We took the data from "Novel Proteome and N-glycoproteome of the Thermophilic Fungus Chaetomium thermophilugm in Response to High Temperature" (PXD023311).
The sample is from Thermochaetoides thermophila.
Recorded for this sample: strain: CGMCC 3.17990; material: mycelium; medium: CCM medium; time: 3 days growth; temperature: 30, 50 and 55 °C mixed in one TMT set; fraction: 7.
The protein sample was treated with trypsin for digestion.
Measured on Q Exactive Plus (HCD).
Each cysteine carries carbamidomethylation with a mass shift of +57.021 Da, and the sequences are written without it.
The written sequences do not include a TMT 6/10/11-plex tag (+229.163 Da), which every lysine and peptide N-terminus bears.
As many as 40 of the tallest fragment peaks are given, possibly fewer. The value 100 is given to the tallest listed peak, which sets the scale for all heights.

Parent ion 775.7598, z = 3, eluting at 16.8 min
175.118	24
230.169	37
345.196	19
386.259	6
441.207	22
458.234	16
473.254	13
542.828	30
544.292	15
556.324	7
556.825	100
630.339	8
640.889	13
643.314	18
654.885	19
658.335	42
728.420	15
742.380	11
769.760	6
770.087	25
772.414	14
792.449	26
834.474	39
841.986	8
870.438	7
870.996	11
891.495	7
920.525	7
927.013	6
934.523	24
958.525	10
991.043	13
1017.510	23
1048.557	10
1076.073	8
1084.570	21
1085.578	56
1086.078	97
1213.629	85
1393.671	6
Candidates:
* DQANPKPVFQVGQPGER, 99%
Chemical formula: C97[13C]8H167N27[15N]2O30
Backbone bonds with an ion: 11 of 16
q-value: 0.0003
Protein: Exo-beta-1,3-glucanase-like protein (CTHT_0021860, G0S3N2)
Protein positions: 484-500
Organism: Chaetomium thermophilum
Measured neutral mass: 2324.258 Da
Order not shown by the fragments: P5-K6, P7-V8, G12-Q13, P14-E16
Peaks accounted for: y1 = 175.118 | y4 = 458.234 | y6 = 643.314 | y7 = 742.380 | y8 = 870.438 | y9 = 1017.510 | y11 = 1213.629 | y13^2+ = 834.474 | y14^2+ = 891.495 | y15^2+ = 927.013 | y16^2+ = 991.043 | b1 = 345.196 | b2 = 473.254 | b3 = 544.292 | b4 = 658.335 | b6^2+ = 556.825 | b8^2+ = 654.885 | b9^2+ = 728.420 | b10^2+ = 792.449 | b11^2+ = 841.986 | b13^2+ = 934.523 | b16^2+ = 1076.073 | y4-NH3 = 441.207 | a4 = 630.339 | parent-H2O^3+ = 769.760 | parent-NH3^3+ = 770.087 | whole tag = 230.169